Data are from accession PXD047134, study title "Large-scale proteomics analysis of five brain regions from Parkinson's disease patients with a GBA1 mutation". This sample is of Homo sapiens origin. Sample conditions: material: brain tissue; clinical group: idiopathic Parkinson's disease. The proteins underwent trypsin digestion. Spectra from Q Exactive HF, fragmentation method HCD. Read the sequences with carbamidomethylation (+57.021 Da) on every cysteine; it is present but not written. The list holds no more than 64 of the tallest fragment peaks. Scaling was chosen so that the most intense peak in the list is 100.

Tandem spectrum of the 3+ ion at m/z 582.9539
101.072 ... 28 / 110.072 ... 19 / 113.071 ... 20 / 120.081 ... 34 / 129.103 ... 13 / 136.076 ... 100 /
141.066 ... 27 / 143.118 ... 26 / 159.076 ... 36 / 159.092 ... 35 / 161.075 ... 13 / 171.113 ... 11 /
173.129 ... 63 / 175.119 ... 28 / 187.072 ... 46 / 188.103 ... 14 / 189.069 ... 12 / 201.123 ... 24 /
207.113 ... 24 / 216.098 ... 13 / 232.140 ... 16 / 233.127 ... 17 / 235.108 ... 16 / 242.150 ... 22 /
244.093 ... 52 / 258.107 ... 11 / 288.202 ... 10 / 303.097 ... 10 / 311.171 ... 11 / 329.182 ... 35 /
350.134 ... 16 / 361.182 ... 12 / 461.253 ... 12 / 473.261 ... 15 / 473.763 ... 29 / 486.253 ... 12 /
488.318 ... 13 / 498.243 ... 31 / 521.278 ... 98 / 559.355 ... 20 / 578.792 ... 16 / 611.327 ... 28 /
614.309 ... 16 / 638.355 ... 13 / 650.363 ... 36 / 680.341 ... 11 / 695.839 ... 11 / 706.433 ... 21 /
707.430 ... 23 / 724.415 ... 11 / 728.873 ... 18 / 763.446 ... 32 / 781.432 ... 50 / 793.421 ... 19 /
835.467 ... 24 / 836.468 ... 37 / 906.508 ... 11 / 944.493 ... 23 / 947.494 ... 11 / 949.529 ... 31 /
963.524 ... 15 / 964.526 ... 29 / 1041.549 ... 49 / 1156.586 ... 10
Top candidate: GEGLYADPYGLLHEGR
Posterior probability: 99%
Modified residues: none
Formula: C78H115N21O25
Precursor error: +1.5 ppm
Matched intensity: 48%
Cleavages seen: 14 of 15
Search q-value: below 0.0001
Source protein: SRC kinase signaling inhibitor 1 (SRCIN1, Q9C0H9)
Organism: Homo sapiens
Precursor neutral mass: 1745.840 Da
Order not fixed by the main ion series: G1-E2
Peaks accounted for: immonium H = 110.072, immonium Y = 136.076, int(GL-CO) = 143.118, a2 = 159.076, int(GL) = 171.113, y1 = 175.119, b2 = 187.072, int(YA-CO) = 207.113, a3 = 216.098, y2 = 232.140, int(YA) = 235.108, b3 = 244.093, int(YAD) = 350.134, y3 = 361.182, y4 = 498.243, y9^2 = 521.278, y10^2 = 578.792, y5 = 611.327, y11^2 = 614.309, y12^2 = 695.839, y6 = 724.415, y7 = 781.432, y8 = 944.493, y9 = 1041.549, y10 = 1156.586
Further peaks fit a co-eluting peptide: SLQEFATVLR/2 at m/z 582.33, with b2 = 201.123, y2 = 288.202, b3 = 329.182, y4 = 488.318, y5 = 559.355, y7 = 835.467, y8 = 963.524